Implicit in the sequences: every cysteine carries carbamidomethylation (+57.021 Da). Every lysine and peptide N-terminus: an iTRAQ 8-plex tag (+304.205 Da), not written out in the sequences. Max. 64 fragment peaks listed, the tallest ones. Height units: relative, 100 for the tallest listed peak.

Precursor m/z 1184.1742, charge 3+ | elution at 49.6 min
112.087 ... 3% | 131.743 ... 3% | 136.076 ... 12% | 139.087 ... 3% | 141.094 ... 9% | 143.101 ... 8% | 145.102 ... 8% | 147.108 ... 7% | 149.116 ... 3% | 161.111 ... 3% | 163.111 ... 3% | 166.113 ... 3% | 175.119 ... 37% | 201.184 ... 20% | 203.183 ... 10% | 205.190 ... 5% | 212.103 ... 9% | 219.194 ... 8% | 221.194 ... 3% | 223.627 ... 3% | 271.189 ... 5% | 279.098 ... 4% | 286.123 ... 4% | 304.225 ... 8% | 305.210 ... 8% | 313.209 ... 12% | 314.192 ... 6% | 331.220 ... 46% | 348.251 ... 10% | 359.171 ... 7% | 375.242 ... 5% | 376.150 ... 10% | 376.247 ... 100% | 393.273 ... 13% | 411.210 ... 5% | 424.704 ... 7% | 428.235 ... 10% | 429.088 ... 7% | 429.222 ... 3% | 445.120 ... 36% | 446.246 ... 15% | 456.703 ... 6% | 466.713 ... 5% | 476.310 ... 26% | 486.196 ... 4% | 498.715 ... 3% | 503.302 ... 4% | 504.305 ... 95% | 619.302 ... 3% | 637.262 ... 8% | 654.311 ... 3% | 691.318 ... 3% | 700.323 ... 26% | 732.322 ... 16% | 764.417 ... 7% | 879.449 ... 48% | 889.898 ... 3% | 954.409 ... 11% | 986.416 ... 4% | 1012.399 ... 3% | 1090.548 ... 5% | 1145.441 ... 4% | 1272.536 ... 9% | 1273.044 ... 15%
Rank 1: AQPYDPNFYDETYDYGGFTM(ox)M(ox)FDDRR (probable)
Chemical formula: C151[13C]7H216N37[15N]O52S2 | Matched intensity: 62% | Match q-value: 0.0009 | Observed mass: 3549.501 Da | Residues whose order the peaks leave open: P3-Y4, P6-N7, F8-D23
Peak labels:
m/z 175.12: y1 +R
m/z 331.22: y2 +R
m/z 166.11: y2^2
m/z 446.25: y3 +D
m/z 223.63: y3^2
m/z 376.25: b1 +A
m/z 504.31: b2 +Q
m/z 764.42: b4 +PY
m/z 879.45: b5 +D
m/z 1090.55: b7 +PN
m/z 313.21: y2-18
m/z 314.19: y2-17
m/z 428.24: y3-18
m/z 429.22: y3-17
m/z 691.32: y5-17
m/z 348.25: a1
m/z 476.31: a2
m/z 212.10: int PN
m/z 279.10: int YD
m/z 359.17: int PNF
m/z 376.15: int PYD
m/z 637.26: int PNFYD
m/z 112.09: imm(R-17)
m/z 136.08: imm(Y)
m/z 305.21: cleaved tag

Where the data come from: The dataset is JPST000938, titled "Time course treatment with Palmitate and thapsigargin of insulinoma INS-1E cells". Source species: Rattus rattus. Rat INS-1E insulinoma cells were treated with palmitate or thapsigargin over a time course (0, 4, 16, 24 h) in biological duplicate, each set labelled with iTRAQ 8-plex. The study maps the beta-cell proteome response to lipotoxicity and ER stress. Conditions of this sample: material: INS-1E insulinoma cells; strain: INS-1E. Digest: trypsin. Recorded with HCD fragmentation (instrument: LTQ Orbitrap Velos).